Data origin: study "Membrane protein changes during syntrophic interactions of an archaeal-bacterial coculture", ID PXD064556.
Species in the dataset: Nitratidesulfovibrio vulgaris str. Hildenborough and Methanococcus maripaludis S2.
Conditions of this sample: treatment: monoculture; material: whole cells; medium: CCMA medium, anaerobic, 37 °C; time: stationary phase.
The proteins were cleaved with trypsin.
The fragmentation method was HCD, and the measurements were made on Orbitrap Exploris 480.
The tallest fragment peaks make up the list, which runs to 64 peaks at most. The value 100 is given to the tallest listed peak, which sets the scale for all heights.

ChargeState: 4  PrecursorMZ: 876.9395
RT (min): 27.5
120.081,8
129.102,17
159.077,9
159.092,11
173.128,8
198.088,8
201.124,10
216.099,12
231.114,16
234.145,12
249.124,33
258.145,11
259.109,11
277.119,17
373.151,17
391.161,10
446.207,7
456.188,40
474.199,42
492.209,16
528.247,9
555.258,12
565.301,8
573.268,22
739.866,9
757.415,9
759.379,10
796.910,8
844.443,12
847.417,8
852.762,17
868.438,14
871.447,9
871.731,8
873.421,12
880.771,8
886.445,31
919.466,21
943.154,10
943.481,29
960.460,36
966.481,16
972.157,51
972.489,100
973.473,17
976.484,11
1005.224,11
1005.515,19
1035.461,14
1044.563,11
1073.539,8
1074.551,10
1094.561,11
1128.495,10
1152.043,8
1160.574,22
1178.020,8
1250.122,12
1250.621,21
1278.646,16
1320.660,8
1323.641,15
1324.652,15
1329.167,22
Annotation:
| m/z | ion |
|---|---|
| 234.15 | y2 |
| 565.30 | y5 |
| 759.38 | y7 |
| 873.42 | y8 |
| 960.46 | y9 |
| 1073.54 | y10 |
| 1160.57 | y11 |
| 1323.64 | y12 |
| 847.42 | y15(2+) |
| 976.48 | y18(2+) |
| 1094.56 | y20(2+) |
| 1152.04 | y21(2+) |
| 1250.12 | y23(2+) |
| 1278.65 | y24(2+) |
| 852.76 | y24(3+) |
| 1329.17 | y25(2+) |
| 886.45 | y25(3+) |
| 919.47 | y26(3+) |
| 943.15 | y27(3+) |
| 972.16 | y28(3+) |
| 277.12 | b2 |
| 391.16 | b3 |
| 492.21 | b4 |
| 129.10 | y1-18 |
| 1320.66 | y25-17(2+) |
| 259.11 | b2-18 |
| 373.15 | b3-18 |
| 474.20 | b4-18 |
| 573.27 | b5-18 |
| 249.12 | a2 |
| 159.08 | int SA |
| 173.13 | int TV-28 |
| 198.09 | int NT-18 |
| 201.12 | int TV |
| 216.10 | int NT |
| 258.15 | int KE |
| 120.08 | immonium F |
| 943.48 | y27(3+)+i |
| 972.49 | y28(3+)+i |
| 1074.55 | y10+i |
| 1250.62 | y23(2+)+i |
| 1324.65 | y12+i |
Ranking:
- EFNTVSAVTGPVDHVSNGKEIYSISNGHSMLSK (confident)
Mods: none; Calculated monoisotopic mass: 3503.6991 Da; Precursor mass error: +8.5 ppm; Intensity explained: 74%; Bonds covered: 21 of 32; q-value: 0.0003; Protein: Hydroxyethylthiazole kinase (thiM, Q6LY53); Residues: 158-190; Protein's organism: Methanococcus maripaludis; Measured neutral mass: 3503.729 Da; Residues whose order the peaks leave open: E1-F2, P11-V12, H14-V15, S16-G18, K19-I21, G27-H28, S29-L31, S32-K33